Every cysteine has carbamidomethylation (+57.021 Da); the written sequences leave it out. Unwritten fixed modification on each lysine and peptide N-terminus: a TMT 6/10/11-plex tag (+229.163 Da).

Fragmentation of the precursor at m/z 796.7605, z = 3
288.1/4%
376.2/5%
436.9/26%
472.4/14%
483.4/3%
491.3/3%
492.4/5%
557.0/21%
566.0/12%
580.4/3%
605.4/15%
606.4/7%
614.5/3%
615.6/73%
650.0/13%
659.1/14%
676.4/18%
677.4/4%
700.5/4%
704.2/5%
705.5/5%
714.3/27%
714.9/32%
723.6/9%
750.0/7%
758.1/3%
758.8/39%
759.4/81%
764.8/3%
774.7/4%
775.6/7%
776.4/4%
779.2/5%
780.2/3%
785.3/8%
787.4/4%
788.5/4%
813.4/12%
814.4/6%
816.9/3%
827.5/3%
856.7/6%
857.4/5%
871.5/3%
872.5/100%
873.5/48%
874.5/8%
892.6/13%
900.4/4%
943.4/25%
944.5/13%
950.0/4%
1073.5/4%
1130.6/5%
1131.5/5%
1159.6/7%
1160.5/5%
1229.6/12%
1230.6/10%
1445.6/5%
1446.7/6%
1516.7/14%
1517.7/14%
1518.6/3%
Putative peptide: VADGQISTEVSEAPVANDK - 99%
Modifications: only the fixed ones
Elemental formula: C96[13C]8H172N24[15N]2O37
Theoretical neutral mass: 2387.2586 Da
Intensity explained: 73%
Bond coverage: 12 of 18
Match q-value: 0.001
From protein: Sodium- and chloride-dependent GABA transporter 1 (SLC6A1, P30531)
Protein's organism: Homo sapiens
Peak assignments: 376.2: y1 +K, 491.3: y2 +D, 605.4: y3 +N, 676.4: y4 +A, 775.6: y5 +V, 872.5: y6 +P, 436.9: y6 2+, 943.4: y7 +A, 472.4: y7 2+, 1159.6: y9 +SE, 580.4: y9 2+, 700.5: b5, 813.4: b6 +I, 1130.6: b9 +STE, 566.0: b9 2+, 1229.6: b10 +V, 615.6: b10 2+, 659.1: b11 2+ +S, 1445.6: b12 +E, 723.6: b12 2+, 1516.7: b13 +A, 758.8: b13 2+, 892.6: b16 2+ +PVA, 557.0: b9-H2O 2+, 650.0: b11-H2O 2+, 714.3: b12-H2O 2+, 750.0: b13-H2O 2+, 677.4: y4 iso1, 776.4: y5 iso1, 814.4: b6 iso1, 873.5: y6 iso1, 944.5: y7 iso1, 1131.5: b9 iso1, 1160.5: y9 iso1, 1230.6: b10 iso1, 1446.7: b12 iso1, 1517.7: b13 iso1

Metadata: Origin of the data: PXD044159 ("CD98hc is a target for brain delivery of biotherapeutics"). Species of origin: Homo sapiens. Protein cleavage by trypsin. Fragmentation was carried out by CID, with Orbitrap Fusion as the instrument. Fragment m/z values are accurate only to about 0.5.